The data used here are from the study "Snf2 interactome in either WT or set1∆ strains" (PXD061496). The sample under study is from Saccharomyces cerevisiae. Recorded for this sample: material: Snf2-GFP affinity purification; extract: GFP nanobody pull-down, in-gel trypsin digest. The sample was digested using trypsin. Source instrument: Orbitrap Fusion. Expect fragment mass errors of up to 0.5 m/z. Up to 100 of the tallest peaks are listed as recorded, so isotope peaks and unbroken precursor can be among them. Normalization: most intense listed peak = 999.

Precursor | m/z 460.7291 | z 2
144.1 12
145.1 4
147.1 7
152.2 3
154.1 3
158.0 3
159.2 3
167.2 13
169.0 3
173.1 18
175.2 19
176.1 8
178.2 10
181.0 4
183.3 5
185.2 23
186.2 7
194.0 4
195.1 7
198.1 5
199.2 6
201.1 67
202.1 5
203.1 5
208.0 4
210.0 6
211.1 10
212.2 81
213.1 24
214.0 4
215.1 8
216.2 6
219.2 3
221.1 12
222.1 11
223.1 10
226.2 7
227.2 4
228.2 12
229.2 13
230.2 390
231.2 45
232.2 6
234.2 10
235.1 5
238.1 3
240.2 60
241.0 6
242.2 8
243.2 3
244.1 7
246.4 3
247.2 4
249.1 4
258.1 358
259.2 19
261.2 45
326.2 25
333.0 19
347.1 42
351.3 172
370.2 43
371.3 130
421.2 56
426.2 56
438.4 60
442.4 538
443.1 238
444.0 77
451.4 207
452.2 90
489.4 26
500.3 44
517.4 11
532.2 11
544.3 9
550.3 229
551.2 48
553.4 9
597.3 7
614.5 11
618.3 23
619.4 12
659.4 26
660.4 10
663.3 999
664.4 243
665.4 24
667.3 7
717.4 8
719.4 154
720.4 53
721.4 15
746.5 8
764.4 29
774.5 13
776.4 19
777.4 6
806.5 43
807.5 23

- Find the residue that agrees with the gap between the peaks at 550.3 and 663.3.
  A gap of 113.0 fits leucine or isoleucine (L/I), residue mass 113.1.

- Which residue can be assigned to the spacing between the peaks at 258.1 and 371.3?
  The observed gap, 113.2, agrees with the residue mass of leucine or isoleucine (L/I), 113.1.

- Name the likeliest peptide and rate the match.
  [Carbamidomethyl]-SLIENC[Carbamidomethyl]K, 85%

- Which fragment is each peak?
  {"230.2": "a2", "240.2": "b2-H2O", "258.1": "b2", "371.3": "b3", "421.2": "y3", "500.3": "b4", "550.3": "y4", "551.2": "y4 13C", "663.3": "y5", "664.4": "y5 13C"}

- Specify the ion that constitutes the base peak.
  The peak at m/z 663.3 comes from y5, that is, the last 5 residues (IENCK), charge 1+.

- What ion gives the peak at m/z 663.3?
  The annotation at m/z 663.3 is y5, which stands for the last 5 residues (IENCK), charge 1+.

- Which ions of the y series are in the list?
  y3, y4 and y5.

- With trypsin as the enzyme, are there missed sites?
  No site was missed.